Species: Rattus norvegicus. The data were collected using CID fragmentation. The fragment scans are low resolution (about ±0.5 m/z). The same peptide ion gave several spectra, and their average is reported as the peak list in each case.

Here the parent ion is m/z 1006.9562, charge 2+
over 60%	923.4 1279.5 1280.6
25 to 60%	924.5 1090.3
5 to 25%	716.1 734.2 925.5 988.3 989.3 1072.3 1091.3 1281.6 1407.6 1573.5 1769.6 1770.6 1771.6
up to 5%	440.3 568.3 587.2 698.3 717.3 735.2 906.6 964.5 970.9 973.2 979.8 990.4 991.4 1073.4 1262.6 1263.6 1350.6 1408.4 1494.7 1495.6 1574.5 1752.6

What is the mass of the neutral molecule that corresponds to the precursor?
With 1.00728 as the proton mass, (m/z − 1.00728) × 2 = 2011.898 Da.

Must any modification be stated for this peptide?
Yes, this peptide has carbamidomethylation on C9.

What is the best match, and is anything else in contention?
#1 MEEESGAPC(cam)VPSGNGAPVPK 99%

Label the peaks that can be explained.
440.3 [y4], 568.3 [y6], 716.1 [b7-H2O], 734.2 [b7], 735.2 [b7 M+1], 923.4 [y10], 924.5 [y10 M+1], 973.2 [b9-H2O], 1072.3 [b10-H2O], 1073.4 [b10-H2O M+1], 1090.3 [b10], 1091.3 [b10 M+1], 1262.6 [y13-NH3], 1263.6 [y13-NH3 M+1], 1279.5 [y13], 1280.6 [y13 M+1], 1350.6 [y14], 1407.6 [y15], 1408.4 [y15 M+1], 1494.7 [y16], 1495.6 [y16 M+1], 1573.5 [b16], 1574.5 [b16 M+1], 1752.6 [b18-NH3], 1769.6 [b18], 1770.6 [b18 M+1]

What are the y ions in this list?
y4, y6, y10, y13, y14, y15 and y16.

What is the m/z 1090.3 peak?
The peak at m/z 1090.3 is assigned to b10, which represents the first 10 residues (MEEESGAPCV), charge 1+.

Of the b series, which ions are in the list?
b7, b10, b16 and b18.